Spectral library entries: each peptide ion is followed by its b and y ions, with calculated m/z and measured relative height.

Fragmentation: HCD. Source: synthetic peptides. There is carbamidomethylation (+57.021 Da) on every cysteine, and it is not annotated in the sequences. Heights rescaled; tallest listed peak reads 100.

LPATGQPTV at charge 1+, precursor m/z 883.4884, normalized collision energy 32
211.144 15 = b2
219.134 13 = y2
282.181 17 = b3
316.187 72 = y3
383.229 19 = b4
440.250 12 = b5
444.245 5 = y4
568.309 100 = b6
602.314 5 = y6
665.362 3 = b7
673.352 2 = y7
766.409 5 = b8
770.404 19 = y8

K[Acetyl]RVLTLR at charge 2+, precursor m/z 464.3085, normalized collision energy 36
175.119 100 = y1
270.187 2 = b4(2+)
288.203 9 = y2
320.711 6 = b5(2+)
327.214 12 = b2
379.256 5 = y6(2+)
389.251 19 = y3
426.282 12 = b3
502.335 34 = y4
539.366 23 = b4
601.403 62 = y5
640.414 45 = b5
753.498 19 = b6

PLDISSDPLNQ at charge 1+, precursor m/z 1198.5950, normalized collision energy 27
211.144 5 = b2
261.119 17 = y2
326.171 28 = b3
374.203 2 = y3
439.255 18 = b4
471.256 97 = y4
526.287 13 = b5
586.283 13 = y5
613.319 6 = b6
673.315 5 = y6
728.346 100 = b7
760.347 10 = y7
825.399 4 = b8
873.431 4 = y8
938.483 17 = b9
988.458 2 = y9
1052.526 16 = b10

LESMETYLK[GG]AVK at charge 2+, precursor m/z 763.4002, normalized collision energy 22
147.113 27 = y1
243.134 48 = b2
246.181 14 = y2
317.218 22 = y3
330.166 23 = b3
461.206 6 = b4
559.356 22 = y4
590.249 15 = b5
642.337 100 = y10(2+)
672.440 22 = y5
691.297 9 = b6
706.858 28 = y11(2+)
835.504 30 = y6
854.360 12 = b7
936.551 57 = y7
967.444 10 = b8
1065.594 52 = y8
1196.634 25 = y9
1209.582 16 = b9
1280.619 10 = b10
1283.666 70 = y10
1379.688 22 = b11

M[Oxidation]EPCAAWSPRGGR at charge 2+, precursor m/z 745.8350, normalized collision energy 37
175.119 15 = y1
277.085 6 = b2
289.162 11 = y3
542.316 8 = y5
559.270 7 = y10(2+)
607.796 100 = y11(2+)
629.348 7 = y6
672.317 8 = y12(2+)
815.427 8 = y7
886.464 5 = y8
957.501 6 = y9
1117.532 4 = y10
1214.585 8 = y11

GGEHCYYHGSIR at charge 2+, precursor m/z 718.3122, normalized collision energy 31
175.119 25 = y1
288.203 5 = y2
375.235 8 = y3
381.152 43 = b4
432.257 42 = y4
528.240 12 = y8(2+)
531.198 3 = b9(2+)
541.182 30 = b5
569.315 46 = y5
574.714 4 = b10(2+)
596.769 79 = y9(2+)
661.291 4 = y10(2+)
689.802 7 = y11(2+)
704.246 18 = b6
732.379 54 = y6
867.309 14 = b7
895.442 74 = y7
1004.368 12 = b8
1055.473 100 = y8
1061.389 4 = b9
1148.421 4 = b10
1192.532 8 = y9
1261.505 4 = b11

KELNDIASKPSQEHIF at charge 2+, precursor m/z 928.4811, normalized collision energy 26
416.229 8 = y3
600.299 15 = b5
713.383 8 = b6
784.420 8 = b7
789.400 46 = b14(2+)
799.912 15 = y14(2+)
845.942 100 = b15(2+)
857.415 31 = y7
864.434 8 = y15(2+)
999.547 15 = b9
1143.579 8 = y10

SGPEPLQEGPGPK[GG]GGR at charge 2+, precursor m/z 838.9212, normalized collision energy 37
145.061 2 = b2
175.119 6 = y1
232.140 3 = y2
242.114 19 = b3
289.162 16 = y3
371.156 14 = b4
420.228 3 = y8(2+)
581.293 4 = b6
628.353 13 = y5
653.847 12 = y12(2+)
685.374 8 = y6
709.352 2 = b7
782.427 45 = y7
839.448 100 = y8
968.491 62 = y9
1096.549 46 = y10
1209.633 17 = y11
1306.686 90 = y12
1435.729 8 = y13